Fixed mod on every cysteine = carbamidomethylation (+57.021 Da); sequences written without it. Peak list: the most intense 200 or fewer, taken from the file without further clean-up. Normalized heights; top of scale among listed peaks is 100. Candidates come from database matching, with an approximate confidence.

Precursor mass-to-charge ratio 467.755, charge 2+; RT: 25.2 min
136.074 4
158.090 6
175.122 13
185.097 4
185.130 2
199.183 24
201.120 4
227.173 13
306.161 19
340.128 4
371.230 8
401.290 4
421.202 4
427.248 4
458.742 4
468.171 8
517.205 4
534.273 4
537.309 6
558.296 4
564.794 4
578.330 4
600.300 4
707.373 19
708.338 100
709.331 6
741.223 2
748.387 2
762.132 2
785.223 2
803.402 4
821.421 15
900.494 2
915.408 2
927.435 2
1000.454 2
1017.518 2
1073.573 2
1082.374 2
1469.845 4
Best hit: ILSSLDMR (95%)
PTMs: none
Formula: C39H71N11O13S
Explained intensity: 59%
Bond coverage: 5 of 7
Source protein: Proton pump-interactor 1-like (LOC101490103, A0A1S2XDM5)
Residues: 367-374
Organism: Cicer arietinum
Measured neutral mass: 933.495 Da
Stretches of unproven order: L5-D6
Fragment annotation: 175.122 = y1 | 199.183 = a2 | 227.173 = b2 | 306.161 = y2 | 534.273 = y4 | 708.338 = y6 | 821.421 = y7

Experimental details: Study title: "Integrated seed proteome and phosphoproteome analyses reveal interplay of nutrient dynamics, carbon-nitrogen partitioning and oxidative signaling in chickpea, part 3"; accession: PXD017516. organism=Cicer arietinum. Proteolytic enzyme: trypsin. Acquisition was done on TripleTOF 6600.